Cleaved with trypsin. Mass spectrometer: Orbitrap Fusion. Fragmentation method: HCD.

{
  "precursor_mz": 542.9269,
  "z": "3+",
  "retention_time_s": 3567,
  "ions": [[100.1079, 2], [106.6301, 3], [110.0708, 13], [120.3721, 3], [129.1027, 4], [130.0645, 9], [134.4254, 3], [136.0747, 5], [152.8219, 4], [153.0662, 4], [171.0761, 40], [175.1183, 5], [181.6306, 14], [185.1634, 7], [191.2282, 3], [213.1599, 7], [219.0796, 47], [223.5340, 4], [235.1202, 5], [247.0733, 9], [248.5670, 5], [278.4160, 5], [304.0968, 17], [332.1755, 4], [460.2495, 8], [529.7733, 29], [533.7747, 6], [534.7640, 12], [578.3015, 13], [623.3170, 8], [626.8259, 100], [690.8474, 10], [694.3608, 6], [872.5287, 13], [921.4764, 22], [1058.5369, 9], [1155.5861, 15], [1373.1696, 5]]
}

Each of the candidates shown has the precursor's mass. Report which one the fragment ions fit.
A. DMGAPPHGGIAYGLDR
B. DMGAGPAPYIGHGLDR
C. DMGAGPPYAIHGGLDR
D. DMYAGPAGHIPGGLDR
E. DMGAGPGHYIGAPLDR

Choice A, DMGAPPHGGIAYGLDR.

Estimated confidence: 0.99
Explained peaks: imm(H) (110.0708) | imm(Y) (136.0747) | y1+ (175.1183) | a2+ (219.0796) | internal PH (235.1202) | b2+ (247.0733) | b3+ (304.0968) | y4+ (460.2495) | y10++ (529.7733) | y11++ (578.3015) | y5+ (623.3170) | y12++ (626.8259) | y14++ (690.8474) | y6+ (694.3608) | y9+ (921.4764) | y10+ (1058.5369) | y11+ (1155.5861)